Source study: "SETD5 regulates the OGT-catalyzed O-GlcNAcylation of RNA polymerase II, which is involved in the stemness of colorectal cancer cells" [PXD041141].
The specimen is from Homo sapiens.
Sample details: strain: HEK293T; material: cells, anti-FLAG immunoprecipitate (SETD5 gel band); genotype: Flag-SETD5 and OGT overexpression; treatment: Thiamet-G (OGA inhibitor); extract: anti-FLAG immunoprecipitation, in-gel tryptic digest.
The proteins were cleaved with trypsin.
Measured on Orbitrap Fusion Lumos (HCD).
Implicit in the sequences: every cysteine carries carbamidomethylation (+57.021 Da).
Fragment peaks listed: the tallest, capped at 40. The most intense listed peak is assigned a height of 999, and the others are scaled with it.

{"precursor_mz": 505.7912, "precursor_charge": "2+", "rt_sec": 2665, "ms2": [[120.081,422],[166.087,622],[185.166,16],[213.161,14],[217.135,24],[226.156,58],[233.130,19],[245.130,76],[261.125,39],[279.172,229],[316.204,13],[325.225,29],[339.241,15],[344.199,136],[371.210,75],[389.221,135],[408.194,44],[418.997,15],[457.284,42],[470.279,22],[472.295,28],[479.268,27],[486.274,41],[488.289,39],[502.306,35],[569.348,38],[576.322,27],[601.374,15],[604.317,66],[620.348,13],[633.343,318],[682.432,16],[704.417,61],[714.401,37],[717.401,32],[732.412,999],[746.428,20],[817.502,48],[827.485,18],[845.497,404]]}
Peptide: KPYPFVLF (0.98)
Modifications: none | Elemental formula: C54H75N9O10 | Monoisotopic mass: 1009.5637 Da | Precursor error: +4.1 ppm | Organism: Homo sapiens | Precursor neutral mass: 1009.568 Da
Peak labels:
120.081: immonium F
166.087: y1
185.166: internal VL-CO
213.161: internal VL
217.135: internal PF-CO
226.156: b2
233.130: internal PY-CO
245.130: internal PF
261.125: internal PY
279.172: y2
344.199: internal PFV
371.210: b3-H2O
389.221: b3
408.194: internal YPF
457.284: internal PFVL
486.274: b4
604.317: internal PYPFV
633.343: b5
704.417: a6
714.401: b6-H2O
717.401: internal PYPFVL
732.412: b6
817.502: a7
827.485: b7-H2O
845.497: b7